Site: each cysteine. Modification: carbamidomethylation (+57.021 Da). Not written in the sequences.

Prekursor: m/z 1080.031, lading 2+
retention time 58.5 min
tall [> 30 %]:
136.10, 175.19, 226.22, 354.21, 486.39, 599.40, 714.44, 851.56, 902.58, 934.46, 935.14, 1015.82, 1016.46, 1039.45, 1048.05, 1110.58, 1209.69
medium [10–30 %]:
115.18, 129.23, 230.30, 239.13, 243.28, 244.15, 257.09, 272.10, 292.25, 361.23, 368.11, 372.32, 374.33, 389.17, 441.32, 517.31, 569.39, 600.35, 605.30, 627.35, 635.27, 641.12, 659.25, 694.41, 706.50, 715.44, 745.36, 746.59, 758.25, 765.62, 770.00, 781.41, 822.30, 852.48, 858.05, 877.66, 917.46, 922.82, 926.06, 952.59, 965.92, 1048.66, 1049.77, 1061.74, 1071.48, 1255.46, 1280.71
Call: GAYPQQSM(+15.99)AVASTHDLPTLR
Posterior probability: 0.99
Modified residues: oxidation on M8
Formula: C92H147N27O31S
Explained intensity: 49%
Backbone bonds with an ion: 13 of 19
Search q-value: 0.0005
Observed mass: 2158.047 Da
Termini: one end was not made by the enzyme
Residues whose order the peaks leave open: G1-A2, P4-Q5, Q6-M8, P17-L19
What each peak is:
ion	m/z
y_1	175.19
y_4	486.39
y_5	599.40
y_6	714.44
y_7	851.56
y_8	952.59
y_9	1039.45
y_10	1110.58
y_11	1209.69
y_11^2	605.30
y_12	1280.71
y_12^2	641.12
y_17^2	934.46
y_18^2	1016.46
b_2	129.23
b_3	292.25
b_5	517.31
b_6-18	627.35
a_4	361.23
b_4 or y_3	389.17
Y immonium	136.10
y_5+i	600.35
y_7+i	852.48

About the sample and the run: Recorded for this sample: organism: Salmonella enterica serovar Typhimurium; material: cells; medium: M9CA medium with glucose. Protease used: trypsin. Instrument for these spectra: Orbitrap Fusion Lumos. Expect fragment mass errors of up to 0.5 m/z.